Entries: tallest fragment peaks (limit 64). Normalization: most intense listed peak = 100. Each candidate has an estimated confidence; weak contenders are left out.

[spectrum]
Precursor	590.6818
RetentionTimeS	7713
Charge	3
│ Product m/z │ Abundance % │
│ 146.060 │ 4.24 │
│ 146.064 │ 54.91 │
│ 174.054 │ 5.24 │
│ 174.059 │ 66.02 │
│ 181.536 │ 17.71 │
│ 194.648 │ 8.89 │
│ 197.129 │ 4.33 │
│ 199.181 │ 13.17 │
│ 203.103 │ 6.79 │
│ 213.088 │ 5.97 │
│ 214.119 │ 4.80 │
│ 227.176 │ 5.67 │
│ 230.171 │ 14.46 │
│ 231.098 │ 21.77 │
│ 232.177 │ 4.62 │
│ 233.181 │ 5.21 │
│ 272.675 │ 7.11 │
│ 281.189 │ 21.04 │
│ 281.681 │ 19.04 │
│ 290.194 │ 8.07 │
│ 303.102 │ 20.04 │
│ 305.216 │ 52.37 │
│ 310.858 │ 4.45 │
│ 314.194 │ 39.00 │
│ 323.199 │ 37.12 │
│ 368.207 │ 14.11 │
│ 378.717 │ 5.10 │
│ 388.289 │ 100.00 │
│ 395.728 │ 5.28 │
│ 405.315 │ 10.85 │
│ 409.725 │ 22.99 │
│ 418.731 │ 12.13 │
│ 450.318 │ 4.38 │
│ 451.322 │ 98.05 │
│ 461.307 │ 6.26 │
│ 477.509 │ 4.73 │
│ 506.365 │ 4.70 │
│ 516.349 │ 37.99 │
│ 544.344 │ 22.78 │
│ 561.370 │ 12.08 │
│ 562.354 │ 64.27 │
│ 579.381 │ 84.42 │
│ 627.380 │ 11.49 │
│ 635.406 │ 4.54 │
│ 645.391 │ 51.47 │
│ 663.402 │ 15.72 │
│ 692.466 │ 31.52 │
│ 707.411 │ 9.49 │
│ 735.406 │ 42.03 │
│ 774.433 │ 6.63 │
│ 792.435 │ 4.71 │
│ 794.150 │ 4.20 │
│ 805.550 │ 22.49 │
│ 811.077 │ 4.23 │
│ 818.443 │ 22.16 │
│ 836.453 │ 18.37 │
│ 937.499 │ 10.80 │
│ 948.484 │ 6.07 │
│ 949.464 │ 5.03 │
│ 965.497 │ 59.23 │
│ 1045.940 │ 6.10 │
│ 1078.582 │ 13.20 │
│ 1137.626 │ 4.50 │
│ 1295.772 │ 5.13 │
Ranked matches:
* [+42.0106]-MEK[+304.2071]TELIQK[+304.2071] - 0.99
Modified residues: acetylation on the N-terminus, a TMTpro tag on K3 and a TMTpro tag on K9
Chemical formula: C66[13C]14H138N14[15N]4O23S
Calculated monoisotopic mass: 1769.0254 Da
Mass error: -1.0 ppm
Bond coverage: 8 of 8
Observed mass: 1769.024 Da
Order not fixed by the main ion series: none
Labelled peaks:
146.06	a1
174.06	b1
199.18	int(LI-28)
203.10	int(TE-28)
213.09	int(TE-18)
227.18	int(LI)
231.10	int(TE)
281.68	y2-17^2
290.19	y2^2
303.10	b2
305.22	whole tag
368.21	b3^2
409.73	b4-18^2
418.73	b4^2
451.32	y1
561.37	y2-18
562.35	y2-17
579.38	y2
645.39	int(EK[+304.2071]T-18)
663.40	int(EK[+304.2071]T)
692.47	y3
707.41	a3
735.41	b3
805.55	y4
818.44	b4-18
836.45	b4
937.50	a5
965.50	b5
1078.58	b6

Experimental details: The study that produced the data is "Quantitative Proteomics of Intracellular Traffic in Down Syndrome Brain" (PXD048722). Taxon: Mus musculus. Recorded for this sample: strain: Ts65Dn x B6C3F1 offspring; material: cerebral cortex synaptic fraction; extract: Triton-insoluble synaptic fraction. The protease used was trypsin. Instrument of acquisition: Orbitrap Fusion.